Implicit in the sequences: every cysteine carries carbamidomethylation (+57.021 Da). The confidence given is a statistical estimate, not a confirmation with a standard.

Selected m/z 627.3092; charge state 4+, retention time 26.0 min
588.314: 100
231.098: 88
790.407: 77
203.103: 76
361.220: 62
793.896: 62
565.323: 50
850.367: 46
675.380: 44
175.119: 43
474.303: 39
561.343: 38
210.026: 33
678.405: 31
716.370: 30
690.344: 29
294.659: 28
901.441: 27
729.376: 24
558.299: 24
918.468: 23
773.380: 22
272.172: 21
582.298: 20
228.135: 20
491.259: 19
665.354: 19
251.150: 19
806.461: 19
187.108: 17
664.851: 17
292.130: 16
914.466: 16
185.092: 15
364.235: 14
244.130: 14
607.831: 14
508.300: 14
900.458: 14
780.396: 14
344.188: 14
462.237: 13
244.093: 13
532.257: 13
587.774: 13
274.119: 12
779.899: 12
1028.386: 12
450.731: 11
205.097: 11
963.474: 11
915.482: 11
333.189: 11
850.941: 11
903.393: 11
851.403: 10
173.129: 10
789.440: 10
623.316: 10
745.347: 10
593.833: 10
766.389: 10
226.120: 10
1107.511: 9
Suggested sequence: TEIDKPSQM(ox)QVTDVQDNSISVR
Conf.: 0.99
Formula: C102H172N30O41S
Calculated monoisotopic mass: 2505.2017 Da
Mass error: +2.4 ppm
Intensity explained: 35%
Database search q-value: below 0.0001
From protein: Fibronectin (Fn1, P11276)
Taxon: Mus musculus
Measured neutral mass: 2505.208 Da
Residues the ladder does not order: T1-E2, I3-Q10, V11-D13, N17-S18, S20-V21
Fragment matches: 175.12 y1 | 203.10 a2 | 231.10 b2 | 361.22 y3 | 450.73 y8-H2O^2 | 474.30 y4 | 587.77 b10^2 | 675.38 y6 | 745.35 b13^2 | 773.38 y7-NH3 | 790.41 y7 | 900.46 y8-H2O | 901.44 y8-NH3 | 918.47 y8

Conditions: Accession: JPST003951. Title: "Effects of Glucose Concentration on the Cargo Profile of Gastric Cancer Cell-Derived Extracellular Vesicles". The sample material stems from Mus musculus. Conditions of this sample: strain: GAN-KP gastric cancer cells; material: extracellular vesicles from conditioned medium. The proteins were cleaved with trypsin. Run on Q Exactive.